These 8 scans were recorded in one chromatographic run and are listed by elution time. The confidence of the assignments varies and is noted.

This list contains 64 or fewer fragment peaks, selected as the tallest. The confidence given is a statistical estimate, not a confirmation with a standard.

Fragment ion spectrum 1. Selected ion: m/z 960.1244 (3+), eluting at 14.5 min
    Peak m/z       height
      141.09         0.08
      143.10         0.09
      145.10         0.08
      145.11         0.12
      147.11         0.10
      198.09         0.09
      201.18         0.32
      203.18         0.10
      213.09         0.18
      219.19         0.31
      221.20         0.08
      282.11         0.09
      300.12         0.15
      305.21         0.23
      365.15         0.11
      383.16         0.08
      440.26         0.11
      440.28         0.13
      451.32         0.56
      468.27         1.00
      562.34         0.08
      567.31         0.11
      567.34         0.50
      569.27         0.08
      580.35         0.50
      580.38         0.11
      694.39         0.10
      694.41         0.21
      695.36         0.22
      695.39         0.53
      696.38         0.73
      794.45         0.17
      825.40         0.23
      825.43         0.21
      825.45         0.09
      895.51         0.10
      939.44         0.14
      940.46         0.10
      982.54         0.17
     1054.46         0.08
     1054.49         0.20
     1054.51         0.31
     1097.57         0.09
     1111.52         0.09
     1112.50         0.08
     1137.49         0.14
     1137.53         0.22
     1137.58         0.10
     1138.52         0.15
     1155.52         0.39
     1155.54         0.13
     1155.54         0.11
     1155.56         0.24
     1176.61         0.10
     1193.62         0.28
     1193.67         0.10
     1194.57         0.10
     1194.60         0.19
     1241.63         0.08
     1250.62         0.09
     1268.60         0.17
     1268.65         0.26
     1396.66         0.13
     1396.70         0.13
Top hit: [+304.2054]-YVEENDTLQSSNPDSTVN[+0.9840]EK[+304.2054]
Confidence: 99%
Other contenders: none in contention
Molecular formula: C107[13C]14H192N30[15N]2O48
Theoretical neutral mass: 2877.3977 Da
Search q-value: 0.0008
From protein: Ras GTPase-activating protein-binding protein (Ahy_B01g056636, A0A445AZ83)
Organism: Arachis hypogaea
Observed mass: 2877.351 Da
Assignments:
b1+: 468.27
b3+: 696.38
y1+: 451.32
y3+: 695.39
b2+: 567.34
y2+: 580.35
b6+: 1054.51
b8+: 1268.65
tag ion: 305.21
b7-H2O+: 1137.53
b4+: 825.43
y8+: 1194.60
int PD: 213.09
y4+: 794.45
y6+: 982.54
int PDS: 300.12
b7-NH3+: 1138.52
b5+: 939.44
a1+: 440.28
b9+: 1396.70
b7+: 1155.54
y5+: 895.51
y8-H2O+: 1176.61
b5+ isotope: 940.46
int PDS-H2O: 282.11
y7+: 1097.57
b8-H2O+: 1250.62
y2-H2O+: 562.34

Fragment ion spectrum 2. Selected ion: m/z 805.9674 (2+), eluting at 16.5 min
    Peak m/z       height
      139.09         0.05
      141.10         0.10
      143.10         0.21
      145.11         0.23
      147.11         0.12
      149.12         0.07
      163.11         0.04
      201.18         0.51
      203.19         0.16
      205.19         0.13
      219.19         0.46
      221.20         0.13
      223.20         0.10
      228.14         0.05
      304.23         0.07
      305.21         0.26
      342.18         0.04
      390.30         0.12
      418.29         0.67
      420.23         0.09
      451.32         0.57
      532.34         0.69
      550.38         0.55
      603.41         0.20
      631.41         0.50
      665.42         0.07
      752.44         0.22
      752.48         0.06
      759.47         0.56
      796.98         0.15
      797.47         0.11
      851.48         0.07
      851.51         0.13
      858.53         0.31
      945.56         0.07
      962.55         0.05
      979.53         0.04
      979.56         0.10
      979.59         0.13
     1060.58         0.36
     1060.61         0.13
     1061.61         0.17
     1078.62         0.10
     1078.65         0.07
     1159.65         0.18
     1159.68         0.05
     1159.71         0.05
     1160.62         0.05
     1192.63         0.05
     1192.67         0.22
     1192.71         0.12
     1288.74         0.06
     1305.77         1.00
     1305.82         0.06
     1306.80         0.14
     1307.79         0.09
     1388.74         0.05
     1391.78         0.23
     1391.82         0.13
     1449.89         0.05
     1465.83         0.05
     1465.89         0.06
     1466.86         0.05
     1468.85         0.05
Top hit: [+304.2054]-LNVQVSDVK[+304.2054] at M+1
Confidence: 90%
Other contenders: none in contention
Molecular formula: C57[13C]14H124N18[15N]2O21
Theoretical neutral mass: 1608.9660 Da
Observed mass: 1609.920 Da (M+1 peak)
Assignments:
b2+: 532.34
b1+: 418.29
y1+: 451.32
b4+: 759.47
y2+: 550.38
b3+: 631.41
b7+: 1060.58
b5+: 858.53
tag ion: 305.21
y4+: 752.44
y8+: 1192.67
a3+: 603.41
b8+: 1159.65
y7-NH3+: 1061.61
p-NH3++: 796.98
y7-H2O+: 1060.61
y5+: 851.51
a1+: 390.30
p-NH3++ isotope: 797.47
y6+: 979.56
y7+: 1078.65
b6+: 945.56
y3+: 665.42
y6-NH3+: 962.55
int NVQ: 342.18

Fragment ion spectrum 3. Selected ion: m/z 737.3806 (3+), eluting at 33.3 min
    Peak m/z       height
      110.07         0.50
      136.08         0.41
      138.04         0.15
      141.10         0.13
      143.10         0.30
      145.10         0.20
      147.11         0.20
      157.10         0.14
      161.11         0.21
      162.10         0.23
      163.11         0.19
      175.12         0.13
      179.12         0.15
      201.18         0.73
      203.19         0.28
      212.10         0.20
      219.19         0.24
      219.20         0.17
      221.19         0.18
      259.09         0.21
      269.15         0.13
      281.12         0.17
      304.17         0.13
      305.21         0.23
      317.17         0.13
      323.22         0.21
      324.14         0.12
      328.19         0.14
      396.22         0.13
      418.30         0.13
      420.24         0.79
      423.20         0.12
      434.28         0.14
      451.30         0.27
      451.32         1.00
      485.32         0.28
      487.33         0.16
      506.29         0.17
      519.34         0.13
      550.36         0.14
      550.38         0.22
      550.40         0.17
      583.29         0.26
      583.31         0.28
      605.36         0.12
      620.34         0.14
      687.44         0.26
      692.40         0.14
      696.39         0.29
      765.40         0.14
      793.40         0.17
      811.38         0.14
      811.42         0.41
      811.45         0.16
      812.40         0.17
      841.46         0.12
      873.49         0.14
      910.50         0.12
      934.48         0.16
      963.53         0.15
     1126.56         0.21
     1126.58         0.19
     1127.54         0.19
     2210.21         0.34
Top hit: [+304.2054]-LNRNHSGRSGSHSGNIGR
Confidence: 80%
Other contenders: none of these (prob. 20%)
Observed mass: 2209.120 Da
Assignments:
immonium H: 110.07
tag ion: 305.21
y11+: 1127.54
y3-NH3+: 328.19
b10++: 692.40
b8++: 620.34
b1+: 418.30
y1+: 175.12

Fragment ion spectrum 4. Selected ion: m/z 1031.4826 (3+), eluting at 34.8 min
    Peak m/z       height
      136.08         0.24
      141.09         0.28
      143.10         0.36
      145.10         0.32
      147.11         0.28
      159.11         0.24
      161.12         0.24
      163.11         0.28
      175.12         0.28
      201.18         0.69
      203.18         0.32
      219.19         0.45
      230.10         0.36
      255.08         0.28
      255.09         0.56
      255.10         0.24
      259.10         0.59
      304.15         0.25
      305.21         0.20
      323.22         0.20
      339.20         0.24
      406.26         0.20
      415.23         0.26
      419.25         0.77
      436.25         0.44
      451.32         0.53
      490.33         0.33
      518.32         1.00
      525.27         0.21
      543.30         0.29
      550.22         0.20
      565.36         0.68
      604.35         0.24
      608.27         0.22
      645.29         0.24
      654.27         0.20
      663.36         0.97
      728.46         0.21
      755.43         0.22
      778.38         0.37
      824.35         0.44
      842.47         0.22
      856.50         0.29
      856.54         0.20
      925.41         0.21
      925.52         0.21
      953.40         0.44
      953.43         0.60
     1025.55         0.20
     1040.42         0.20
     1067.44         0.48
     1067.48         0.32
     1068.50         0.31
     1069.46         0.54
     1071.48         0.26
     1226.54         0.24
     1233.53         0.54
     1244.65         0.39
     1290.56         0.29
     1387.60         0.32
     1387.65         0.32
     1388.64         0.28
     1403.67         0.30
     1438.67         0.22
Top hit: [+304.2054]-MSDDAENPC[+57.0215]ILAGFDGSYNYGGK[+304.2054] at M+3
Confidence: 85%
Other contenders: none of these (prob. 15%)
Molecular formula: C119[13C]14H201N33[15N]2O45S2
Theoretical neutral mass: 3088.4368 Da
From protein: Apyrase (Ahy_B06g084342, A0A444YRM8)
Organism: Arachis hypogaea
Observed mass: 3091.426 Da (M+3 peak)
Assignments:
y3+: 565.36
b6+: 953.43
y1+: 451.32
b1+: 436.25
b5+: 824.35
y2-H2O+: 490.33
b7+: 1067.48
immonium Y: 136.08
y20++: 1226.54
y5+: 842.47
tag ion: 305.21

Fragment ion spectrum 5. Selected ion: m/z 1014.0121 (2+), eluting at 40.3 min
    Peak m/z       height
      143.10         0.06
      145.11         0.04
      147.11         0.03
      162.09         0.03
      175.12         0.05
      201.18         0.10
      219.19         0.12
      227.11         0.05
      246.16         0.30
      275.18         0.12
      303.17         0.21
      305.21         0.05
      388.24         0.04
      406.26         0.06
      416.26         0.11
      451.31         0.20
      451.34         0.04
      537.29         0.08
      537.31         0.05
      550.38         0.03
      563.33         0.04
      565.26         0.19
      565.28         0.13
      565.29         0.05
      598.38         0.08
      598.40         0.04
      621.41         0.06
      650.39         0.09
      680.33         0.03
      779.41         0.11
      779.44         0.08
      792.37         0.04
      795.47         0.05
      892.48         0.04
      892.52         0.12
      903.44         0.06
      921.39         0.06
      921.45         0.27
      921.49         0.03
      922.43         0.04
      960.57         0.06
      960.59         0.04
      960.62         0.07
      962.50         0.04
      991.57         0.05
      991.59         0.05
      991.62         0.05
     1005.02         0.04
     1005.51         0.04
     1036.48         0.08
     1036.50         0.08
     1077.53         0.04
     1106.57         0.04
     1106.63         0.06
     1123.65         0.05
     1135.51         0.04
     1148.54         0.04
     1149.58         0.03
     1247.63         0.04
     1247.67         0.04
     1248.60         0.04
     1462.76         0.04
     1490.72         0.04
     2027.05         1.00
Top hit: [+304.2054]-TMLEIVN[+0.9840]QLDGFDAR
Confidence: 98%
Other contenders: none in contention
Molecular formula: C81[13C]7H143N22[15N]O29S
Theoretical neutral mass: 2026.0348 Da
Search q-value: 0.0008
Observed mass: 2026.010 Da
Assignments:
p+: 2027.05
y2+: 246.16
y8+: 921.45
y5+: 565.28
b5+: 892.52
b3+: 650.39
b4+: 779.44
y9+: 1036.48
b2+: 537.29
b1+: 406.26
b7+: 1106.63
y8-H2O+: 903.44
y1+: 175.12
tag ion: 305.21
b6+: 991.57
p-H2O++: 1005.02
b10+: 1462.76
y11+: 1248.60
p-NH3++: 1005.51
y13+: 1490.72
y10+: 1135.51
y6+: 680.33

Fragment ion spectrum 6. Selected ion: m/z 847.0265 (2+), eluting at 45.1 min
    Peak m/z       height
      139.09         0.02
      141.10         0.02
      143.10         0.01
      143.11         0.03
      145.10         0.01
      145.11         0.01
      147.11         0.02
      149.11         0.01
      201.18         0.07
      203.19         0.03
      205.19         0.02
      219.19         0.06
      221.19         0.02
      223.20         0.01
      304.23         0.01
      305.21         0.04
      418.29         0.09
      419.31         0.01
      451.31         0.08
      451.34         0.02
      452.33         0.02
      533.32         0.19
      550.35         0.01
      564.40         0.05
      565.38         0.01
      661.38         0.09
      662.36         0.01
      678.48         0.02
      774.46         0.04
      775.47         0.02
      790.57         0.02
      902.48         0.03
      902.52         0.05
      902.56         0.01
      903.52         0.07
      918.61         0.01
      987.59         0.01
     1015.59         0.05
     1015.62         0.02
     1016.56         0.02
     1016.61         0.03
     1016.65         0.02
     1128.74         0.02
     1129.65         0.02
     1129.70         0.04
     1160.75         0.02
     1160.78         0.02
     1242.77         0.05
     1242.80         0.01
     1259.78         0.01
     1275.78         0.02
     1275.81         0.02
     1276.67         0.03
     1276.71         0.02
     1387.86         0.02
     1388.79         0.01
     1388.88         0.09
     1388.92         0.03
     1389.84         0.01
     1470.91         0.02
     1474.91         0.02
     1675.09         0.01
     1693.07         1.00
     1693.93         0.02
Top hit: [+304.2054]-LDQLQ[+0.9840]LLLK[+304.2054]
Confidence: 65%
Other contenders: [+304.2054]-LDQ[+0.9840]LQLLLK[+304.2054] (prob. 20%); none of these (prob. 15%)
The doubt is over which residue is modified.
Observed mass: 1692.038 Da
Assignments under the best match:
p+: 1693.07
b2+: 533.32
b3+: 661.38
b1+: 418.29
y1+: 451.31
b5+: 903.52
y2+: 564.40
b8+: 1242.77
b4+: 774.46
b7+: 1129.70
tag ion: 305.21
b6+: 1016.61
b4+ isotope: 775.47
y8+: 1275.78
y4+: 790.57
y7+: 1160.75
y5-NH3+: 902.56

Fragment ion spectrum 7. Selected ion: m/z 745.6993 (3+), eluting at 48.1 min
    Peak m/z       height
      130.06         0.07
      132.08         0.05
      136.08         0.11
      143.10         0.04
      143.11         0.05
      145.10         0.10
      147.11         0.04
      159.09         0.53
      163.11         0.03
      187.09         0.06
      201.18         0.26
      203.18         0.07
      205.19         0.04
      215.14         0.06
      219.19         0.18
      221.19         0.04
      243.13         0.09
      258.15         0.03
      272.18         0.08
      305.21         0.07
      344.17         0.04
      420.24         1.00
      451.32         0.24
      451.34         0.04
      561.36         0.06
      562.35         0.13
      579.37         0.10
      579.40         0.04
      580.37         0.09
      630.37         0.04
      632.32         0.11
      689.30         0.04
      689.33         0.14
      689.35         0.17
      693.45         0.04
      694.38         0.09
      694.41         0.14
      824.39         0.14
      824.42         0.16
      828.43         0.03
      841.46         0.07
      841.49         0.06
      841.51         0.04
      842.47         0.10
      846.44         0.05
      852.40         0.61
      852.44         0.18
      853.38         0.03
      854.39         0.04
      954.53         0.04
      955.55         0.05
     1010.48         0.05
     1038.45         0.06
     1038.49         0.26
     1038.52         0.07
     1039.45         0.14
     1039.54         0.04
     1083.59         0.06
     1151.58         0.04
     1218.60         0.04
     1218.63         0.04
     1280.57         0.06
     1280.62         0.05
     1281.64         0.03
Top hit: [+304.2054]-DPDGYWIEIFDQK[+304.2054] at M+1
Confidence: 90%
Other contenders: none in contention
Molecular formula: C90[13C]14H152N22[15N]2O30
Theoretical neutral mass: 2233.1517 Da
Observed mass: 2234.076 Da (M+1 peak)
Assignments:
b1+: 420.24
b5+: 852.40
immonium W: 159.09
b6+: 1038.49
y1+: 451.32
b4+: 689.35
y4-NH3+: 824.42
y3+: 694.41
y2-NH3+: 562.35
immonium Y: 136.08
b3+: 632.32
y2+: 579.37
int IE: 243.13
y2+ isotope: 580.37
tag ion: 305.21
y6+: 1083.59
int IE-CO: 215.14
y2-H2O+: 561.36
y4+: 841.49
b8+: 1280.62
a6+: 1010.48
b7+: 1151.58
y5+: 954.53

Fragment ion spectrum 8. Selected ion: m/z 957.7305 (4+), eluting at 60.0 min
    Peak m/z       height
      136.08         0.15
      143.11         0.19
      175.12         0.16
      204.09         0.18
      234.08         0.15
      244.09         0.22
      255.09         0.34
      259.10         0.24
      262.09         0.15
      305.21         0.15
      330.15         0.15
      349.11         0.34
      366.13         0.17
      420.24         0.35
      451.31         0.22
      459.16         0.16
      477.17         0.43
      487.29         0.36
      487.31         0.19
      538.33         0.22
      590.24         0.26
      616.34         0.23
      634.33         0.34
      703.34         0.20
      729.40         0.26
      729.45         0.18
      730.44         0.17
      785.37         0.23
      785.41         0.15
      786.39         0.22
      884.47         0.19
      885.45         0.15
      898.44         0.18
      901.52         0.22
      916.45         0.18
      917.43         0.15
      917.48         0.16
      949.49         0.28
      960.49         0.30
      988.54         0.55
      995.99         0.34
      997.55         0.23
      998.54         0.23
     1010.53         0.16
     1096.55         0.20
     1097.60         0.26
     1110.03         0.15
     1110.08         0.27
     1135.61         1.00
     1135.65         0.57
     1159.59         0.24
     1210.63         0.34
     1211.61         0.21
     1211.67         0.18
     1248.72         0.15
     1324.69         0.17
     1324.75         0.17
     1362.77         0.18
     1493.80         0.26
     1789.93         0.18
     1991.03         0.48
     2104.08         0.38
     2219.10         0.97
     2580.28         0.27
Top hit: [+304.2054]-DVDLSDFIAGRPEAEALDVM[+15.9949]NIFSTALEGAALR at M+1
Confidence: 90%
Other contenders: [+304.2054]-DVDLSDFIAGRPEAEALDVM[+15.9949]N[+0.9840]IFSTALEGAALR (prob. 10%)
The extra dalton could be deamidation or an isotope peak.
Molecular formula: C160[13C]7H268N43[15N]O56S
Theoretical neutral mass: 3825.9402 Da
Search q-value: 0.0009
Observed mass: 3826.893 Da (M+1 peak)
Assignments under the best match:
y11+: 1135.61
b18+: 2219.10
y10+: 988.54
b16+: 1991.03
b17+: 2104.08
y5+: 487.29
b1+: 420.24
b3+: 634.33
b16++: 995.99
b15++: 960.49
b6+: 949.49
b18++: 1110.08
y7+: 729.40
b11+: 1493.80
b19++: 1159.59
y28+++: 998.54
y6+: 616.34
y9+: 901.52
b7+: 1096.55
y9-NH3+: 884.47
y13+: 1362.77
y1+: 175.12
y19-NH3++: 1010.53
y12+: 1248.72
y21-H2O++: 1110.03
int M[+15.9949]N: 262.09
tag ion: 305.21

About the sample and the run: Sample origin: Arachis hypogaea. Recorded for this sample: run type: fraction series; material: shell; extract: high-pH reversed-phase peptide fraction; itraq channels: mixed treatment conditions. Protease: trypsin. Instrument of acquisition: TripleTOF 5600.